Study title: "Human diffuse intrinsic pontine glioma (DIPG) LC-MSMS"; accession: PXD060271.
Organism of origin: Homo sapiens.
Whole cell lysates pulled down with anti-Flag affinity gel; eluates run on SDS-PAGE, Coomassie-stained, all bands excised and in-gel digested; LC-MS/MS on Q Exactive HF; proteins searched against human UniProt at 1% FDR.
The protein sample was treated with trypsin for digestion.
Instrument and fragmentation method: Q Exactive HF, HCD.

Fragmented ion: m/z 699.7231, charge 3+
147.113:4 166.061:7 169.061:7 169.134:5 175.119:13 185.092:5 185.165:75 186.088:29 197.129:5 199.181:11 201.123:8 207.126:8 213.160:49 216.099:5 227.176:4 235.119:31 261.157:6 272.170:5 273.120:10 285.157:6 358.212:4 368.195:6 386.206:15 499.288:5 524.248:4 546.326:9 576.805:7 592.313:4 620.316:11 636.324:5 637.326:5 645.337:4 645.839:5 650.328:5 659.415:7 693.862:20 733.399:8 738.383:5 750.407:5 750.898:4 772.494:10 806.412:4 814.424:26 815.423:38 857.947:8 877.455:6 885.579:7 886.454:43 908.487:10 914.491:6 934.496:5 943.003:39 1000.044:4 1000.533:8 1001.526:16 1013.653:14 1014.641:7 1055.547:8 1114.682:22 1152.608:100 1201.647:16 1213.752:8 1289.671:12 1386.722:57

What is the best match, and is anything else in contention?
{"VLIGSQLPHPFGLTLYGER": "near certain"}

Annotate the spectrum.
y_1 at 175.119, a_2 at 185.165, int(LI-CO) at 199.181, int(PH-CO) at 207.126, b_2 at 213.160, int(SQ) at 216.099, int(LI) at 227.176, int(PH) at 235.119, int(GSQ) at 273.120, int(IGSQ) at 386.206, y_4 at 524.248, y_10 2+ at 576.805, y_5-NH3 at 620.316, y_11-H2O 2+ at 636.324, y_5 at 637.326, y_11 2+ at 645.337, y_11 2+ 13C at 645.839, y_12 2+ at 693.862, y_6 at 738.383, y_13 2+ at 750.407, y_14 2+ at 814.424, y_15 2+ at 857.947, y_16-H2O 2+ at 877.455, y_16 2+ at 886.454, y_8 at 908.487, y_17-NH3 2+ at 934.496, y_17 2+ at 943.003, y_9 at 1055.547, y_10 at 1152.608, y_11 at 1289.671, y_12 at 1386.722

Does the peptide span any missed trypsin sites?
None present.

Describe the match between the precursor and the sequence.
Taking 699.7212 as the calculated m/z, the error equals +2.7 ppm.